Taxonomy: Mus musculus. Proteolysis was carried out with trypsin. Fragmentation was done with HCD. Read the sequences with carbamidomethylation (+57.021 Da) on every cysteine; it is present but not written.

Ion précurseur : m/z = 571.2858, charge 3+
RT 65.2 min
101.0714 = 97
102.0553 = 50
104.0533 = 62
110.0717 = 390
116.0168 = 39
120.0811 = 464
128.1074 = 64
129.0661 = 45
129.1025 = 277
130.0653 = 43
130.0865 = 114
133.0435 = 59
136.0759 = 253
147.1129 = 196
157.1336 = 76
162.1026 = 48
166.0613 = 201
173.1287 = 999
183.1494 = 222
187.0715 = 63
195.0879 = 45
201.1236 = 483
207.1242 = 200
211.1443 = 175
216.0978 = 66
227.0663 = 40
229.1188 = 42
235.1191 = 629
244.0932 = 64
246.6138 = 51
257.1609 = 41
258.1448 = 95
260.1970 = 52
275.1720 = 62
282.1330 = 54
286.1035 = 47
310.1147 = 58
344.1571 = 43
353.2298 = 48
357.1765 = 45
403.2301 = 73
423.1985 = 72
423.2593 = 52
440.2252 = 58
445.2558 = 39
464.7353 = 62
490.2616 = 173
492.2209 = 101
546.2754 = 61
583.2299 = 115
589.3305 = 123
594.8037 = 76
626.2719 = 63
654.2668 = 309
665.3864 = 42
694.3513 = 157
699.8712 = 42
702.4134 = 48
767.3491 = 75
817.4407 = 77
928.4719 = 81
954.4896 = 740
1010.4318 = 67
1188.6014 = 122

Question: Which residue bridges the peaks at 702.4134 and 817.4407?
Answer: Gap: 115.0273 | Match: aspartate (D) | Residue mass: 115.0269

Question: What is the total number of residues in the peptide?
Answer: 16 amino acid residues.

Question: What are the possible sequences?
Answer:
1. HGDLCALQDLVSGAQK: near certain, 99%

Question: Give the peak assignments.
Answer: immonium Q 101.0714, immonium H 110.0717, y_1-H2O 129.1025, y_1-NH3 130.0865, immonium C(cam) 133.0435, y_1 147.1129, b_2 195.0879, int. SGA 216.0978, y_2-H2O 257.1609, y_2-NH3 258.1448, y_2 275.1720, b_3 310.1147, int. SGAQ 344.1571, int. LQD 357.1765, y_4 403.2301, b_4 423.1985, y_9-NH3++ 464.7353, y_5 490.2616, b_5 583.2299, y_6 589.3305, a_6 626.2719, b_6 654.2668, y_7 702.4134, b_7 767.3491, y_8 817.4407, y_9-NH3 928.4719, b_9 1010.4318

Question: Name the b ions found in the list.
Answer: b2, b3, b4, b5, b6, b7 and b9.

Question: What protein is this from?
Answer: Ankyrin repeat domain-containing protein SOWAHB (Sowahb, Q8BZW2), residues 608 to 623.